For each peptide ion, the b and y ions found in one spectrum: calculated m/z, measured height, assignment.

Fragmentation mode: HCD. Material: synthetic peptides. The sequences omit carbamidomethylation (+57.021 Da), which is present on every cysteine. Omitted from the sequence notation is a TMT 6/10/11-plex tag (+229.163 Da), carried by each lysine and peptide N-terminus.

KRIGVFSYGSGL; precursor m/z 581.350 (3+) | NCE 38
132.102	63	y1
189.123	79	y2
276.155	12	y3
333.177	2	y4
372.268	4	b2^2+
428.810	1	b3^2+
457.321	3	b4^2+
496.240	1	y5
506.855	10	b5^2+
580.389	20	b6^2+
587.428	2	b1
623.905	78	b7^2+
705.437	40	b8^2+
733.948	100	b9^2+
777.464	41	b10^2+
805.975	43	b11^2+
1246.804	1	b7

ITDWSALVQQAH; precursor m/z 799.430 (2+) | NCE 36
156.077	100	y1
227.114	35	y2
343.254	14	b1
355.172	7	y3
427.230	1	y8^2+
444.302	6	b2
483.231	5	y4
559.329	41	b3
582.299	4	y5
695.383	1	y6
745.408	11	b4
832.440	19	b5
903.477	56	b6
1016.561	42	b7
1039.532	1	y9
1115.630	20	b8
1243.688	8	b9
1371.747	4	b10
1442.784	2	b11

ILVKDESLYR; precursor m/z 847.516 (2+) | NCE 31
175.119	36	y1
338.182	5	y2
343.254	41	b1
451.266	3	y3
456.338	17	b2
514.349	14	b5^2+
538.298	34	y4
555.407	14	b3
570.317	2	y7^2+
619.851	5	y8^2+
622.387	7	b7^2+
667.341	100	y5
676.393	18	y9^2+
678.929	11	b8^2+
760.460	18	b9^2+
782.368	8	y6
912.665	10	b4
1027.692	91	b5
1139.626	20	y7
1156.734	28	b6
1238.694	16	y8
1243.766	4	b7
1351.778	44	y9
1356.850	6	b8
1519.914	25	b9

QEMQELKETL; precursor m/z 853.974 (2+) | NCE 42
233.150	10	y2
358.229	85	b1
487.271	100	b2
618.312	45	b3
673.381	15	b7^2+
719.450	30	y4
737.902	11	b8^2+
746.370	57	b4
788.426	3	b9^2+
832.534	21	y5
875.413	80	b5
961.577	13	y6
988.497	33	b6
1089.635	8	y7
1220.676	7	y8
1349.718	6	y9

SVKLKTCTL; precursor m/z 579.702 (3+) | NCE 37
132.102	28	y1
233.150	32	y2
317.202	98	b1
387.268	79	b3^2+
393.180	13	y3
416.271	53	b2
443.810	47	b4^2+
494.228	9	y4
622.439	47	b5^2+
661.418	70	y7^2+
672.963	23	b6^2+
710.952	100	y8^2+
752.978	28	b7^2+
773.529	19	b3
851.486	57	y5
964.570	38	y6

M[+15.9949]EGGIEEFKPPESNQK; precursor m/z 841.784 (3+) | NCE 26
514.782	50	y7^2+
693.411	10	y8^2+
705.409	10	y4
748.397	100	b9^2+
766.945	20	y9^2+
831.467	20	y10^2+
931.505	10	y6
1009.552	20	y14^2+
1028.557	80	y7
1074.073	10	y15^2+
1074.538	10	b15^2+

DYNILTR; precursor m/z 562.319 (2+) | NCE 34
175.119	100	y1
276.167	11	y2
345.197	43	b1
389.251	7	y3
502.335	6	y4
508.260	12	b2
616.378	7	y5
622.303	78	b3
735.387	72	b4
779.441	45	y6
848.472	37	b5
949.519	16	b6

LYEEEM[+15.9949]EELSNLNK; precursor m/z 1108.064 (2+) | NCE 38
343.254	100	b1
376.276	78	y1
490.319	65	y2
506.318	50	b2
603.403	36	y3
635.360	68	b3
717.446	28	y4
764.403	50	b4
804.478	51	y5
893.445	57	b5
917.562	29	y6
1046.604	21	y7
1175.647	11	y8